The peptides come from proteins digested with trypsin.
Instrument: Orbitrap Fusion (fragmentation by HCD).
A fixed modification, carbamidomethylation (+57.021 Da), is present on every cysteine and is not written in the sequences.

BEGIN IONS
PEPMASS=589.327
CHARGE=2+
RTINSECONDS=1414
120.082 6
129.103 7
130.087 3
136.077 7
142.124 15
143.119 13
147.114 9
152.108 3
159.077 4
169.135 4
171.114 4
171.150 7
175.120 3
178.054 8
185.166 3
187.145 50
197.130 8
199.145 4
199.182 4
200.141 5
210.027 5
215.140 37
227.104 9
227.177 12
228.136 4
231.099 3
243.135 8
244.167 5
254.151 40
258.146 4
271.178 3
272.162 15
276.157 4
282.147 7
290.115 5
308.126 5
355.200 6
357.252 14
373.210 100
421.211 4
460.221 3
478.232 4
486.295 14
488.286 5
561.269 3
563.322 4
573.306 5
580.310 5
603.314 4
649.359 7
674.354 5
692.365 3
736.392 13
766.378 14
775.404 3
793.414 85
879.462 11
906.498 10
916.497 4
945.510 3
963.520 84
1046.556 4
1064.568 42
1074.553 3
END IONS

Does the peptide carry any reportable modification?
No modification to report.

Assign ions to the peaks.
m/z 147.114: y1
m/z 276.157: y2
m/z 373.210: y3
m/z 486.295: y4
m/z 649.359: y5
m/z 736.392: y6
m/z 793.414: y7
m/z 906.498: y8
m/z 963.520: y9
m/z 1064.568: y10
m/z 215.140: b2
m/z 272.162: b3
m/z 692.365: b7
m/z 129.103: y1-H2O
m/z 130.087: y1-NH3
m/z 258.146: y2-H2O
m/z 355.200: y3-H2O
m/z 775.404: y7-H2O
m/z 945.510: y9-H2O
m/z 1046.556: y10-H2O
m/z 197.130: b2-H2O
m/z 254.151: b3-H2O
m/z 674.354: b7-H2O
m/z 187.145: a2
m/z 244.167: a3
m/z 143.119: internal GI-CO
m/z 159.077: internal TG
m/z 171.114: internal GI
m/z 227.104: internal PE
m/z 228.136: internal GIG
m/z 290.115: internal GSY-H2O
m/z 308.126: internal GSY
m/z 421.211: internal IGSY
m/z 136.077: Imm-Y

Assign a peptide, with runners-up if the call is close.
ITGIGSYLPEK, probability 99%

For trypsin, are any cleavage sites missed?
Missed cleavages: none.

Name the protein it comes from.
Beta-ketoacyl-[acyl-carrier-protein] synthase III (fabH, Q1PYH3, Kuenenia stuttgartiensis), residues 16 to 26.

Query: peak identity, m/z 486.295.
The identity of the m/z 486.295 peak is y4: the last 4 residues (LPEK), charge 1+.